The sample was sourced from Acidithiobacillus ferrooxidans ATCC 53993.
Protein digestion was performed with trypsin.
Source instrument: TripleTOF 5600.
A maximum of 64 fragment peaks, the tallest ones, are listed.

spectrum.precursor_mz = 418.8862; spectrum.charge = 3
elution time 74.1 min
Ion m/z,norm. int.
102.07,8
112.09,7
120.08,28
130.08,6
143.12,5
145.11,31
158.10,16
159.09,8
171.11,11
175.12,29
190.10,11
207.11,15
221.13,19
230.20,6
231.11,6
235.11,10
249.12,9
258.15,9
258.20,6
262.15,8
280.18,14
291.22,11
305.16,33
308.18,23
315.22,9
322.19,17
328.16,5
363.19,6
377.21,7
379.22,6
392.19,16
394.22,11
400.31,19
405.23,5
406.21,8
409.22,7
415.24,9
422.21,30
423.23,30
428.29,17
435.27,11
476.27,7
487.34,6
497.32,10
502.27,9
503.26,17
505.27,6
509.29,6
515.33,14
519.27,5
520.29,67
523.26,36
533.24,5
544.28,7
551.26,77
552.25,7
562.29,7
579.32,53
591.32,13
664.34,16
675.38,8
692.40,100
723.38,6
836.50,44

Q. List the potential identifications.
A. (+144.10)-YNELAPTFR
Est. probability: 99%

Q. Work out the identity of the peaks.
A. 175.12 -> y1+; 322.19 -> y2+; 423.23 -> y3+; 520.29 -> y4+; 591.32 -> y5+; 308.18 -> b1+; 422.21 -> b2+; 551.26 -> b3+; 664.34 -> b4+; 158.10 -> y1-NH3+; 305.16 -> y2-NH3+; 405.23 -> y3-H2O+; 406.21 -> y3-NH3+; 502.27 -> y4-H2O+; 503.26 -> y4-NH3+; 280.18 -> a1+; 394.22 -> a2+; 523.26 -> a3+; 221.13 -> int(TF-CO); 231.11 -> int(TF-H2O); 249.12 -> int(TF); 120.08 -> immonium F

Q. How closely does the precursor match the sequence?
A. The calculated m/z equals 418.8915; accordingly, the error equals -12.6 ppm.

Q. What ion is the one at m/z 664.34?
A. m/z 664.34, ion b4+, the first 4 residues (YNEL), charge 1+.

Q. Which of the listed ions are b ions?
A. b1, b2, b3 and b4.

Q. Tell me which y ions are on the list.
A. y1, y2, y3, y4 and y5.